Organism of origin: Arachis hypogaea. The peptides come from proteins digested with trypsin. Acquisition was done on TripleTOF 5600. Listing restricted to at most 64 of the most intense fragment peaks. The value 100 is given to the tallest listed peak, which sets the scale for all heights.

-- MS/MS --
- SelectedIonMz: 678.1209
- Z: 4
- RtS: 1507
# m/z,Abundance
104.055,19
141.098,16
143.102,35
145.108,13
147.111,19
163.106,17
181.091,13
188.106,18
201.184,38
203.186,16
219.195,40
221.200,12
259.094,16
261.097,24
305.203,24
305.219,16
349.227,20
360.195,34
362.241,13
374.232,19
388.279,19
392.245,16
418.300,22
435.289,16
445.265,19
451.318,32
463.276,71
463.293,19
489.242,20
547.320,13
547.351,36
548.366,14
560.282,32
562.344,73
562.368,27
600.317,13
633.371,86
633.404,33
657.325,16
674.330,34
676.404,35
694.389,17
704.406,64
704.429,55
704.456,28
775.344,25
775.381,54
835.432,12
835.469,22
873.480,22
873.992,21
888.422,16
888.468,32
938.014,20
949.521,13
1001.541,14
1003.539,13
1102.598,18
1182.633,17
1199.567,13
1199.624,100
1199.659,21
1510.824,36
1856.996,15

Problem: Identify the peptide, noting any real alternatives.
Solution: (itraq8)-SAVAAMEGGK(itraq8)PTIITNAEGQR (99%)

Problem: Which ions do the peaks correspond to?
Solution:
1199.624  y11
562.344  b3
463.276  b2
704.429  b5
775.381  y7
1510.824  b10
547.351  internal GGK(itraq8)
360.195  y3
674.330  y6
560.282  y5
888.468  y8
835.469  b6
873.480  y14(2+)
489.242  y4
938.014  y15(2+)
445.265  b2-H2O
104.055  immonium M
1102.598  y10
1182.633  y11-NH3
392.245  b1
435.289  a2
1856.996  y15-H2O
1001.541  y9
600.317  y11(2+)
1003.539  y16(2+)